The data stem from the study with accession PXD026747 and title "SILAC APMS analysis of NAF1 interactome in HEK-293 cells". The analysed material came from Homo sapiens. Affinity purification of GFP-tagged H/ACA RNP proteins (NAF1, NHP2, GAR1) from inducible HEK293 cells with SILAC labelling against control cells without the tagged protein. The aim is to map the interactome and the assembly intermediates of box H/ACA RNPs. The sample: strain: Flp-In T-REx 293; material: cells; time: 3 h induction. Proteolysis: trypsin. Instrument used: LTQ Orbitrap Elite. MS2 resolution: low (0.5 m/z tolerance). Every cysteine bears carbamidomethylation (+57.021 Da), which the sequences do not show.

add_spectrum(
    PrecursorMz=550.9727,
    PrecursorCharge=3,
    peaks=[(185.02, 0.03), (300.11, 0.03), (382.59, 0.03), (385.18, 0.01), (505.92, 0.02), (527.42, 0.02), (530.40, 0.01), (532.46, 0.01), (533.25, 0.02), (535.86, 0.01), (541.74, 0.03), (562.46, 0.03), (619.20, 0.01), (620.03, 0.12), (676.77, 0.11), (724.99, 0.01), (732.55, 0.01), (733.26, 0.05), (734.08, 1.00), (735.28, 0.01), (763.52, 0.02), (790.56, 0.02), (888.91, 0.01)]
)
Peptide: ALDIDLDK(+4)PLADSEK(+4)
Estimated confidence: confident, 99%
Next best: nothing close
Modified residues: a SILAC label on K8 and a SILAC label on K15
Molecular formula: C71H111[2H]8N17O27
Monoisotopic mass: 1649.8963 Da
Bonds covered: 6 of 14
Protein match: AP-3 complex subunit delta-1 (AP3D1, O14617)
Protein's organism: Homo sapiens
Measured neutral mass: 1649.896 Da
Fragment matches: 734.08 y13 2+, 620.03 y11 2+, 676.77 y12 2+, 300.11 b3, 382.59 y7 2+, 562.46 y10 2+, 185.02 b2, 790.56 y14 2+, 527.42 y14 3+, 763.52 y7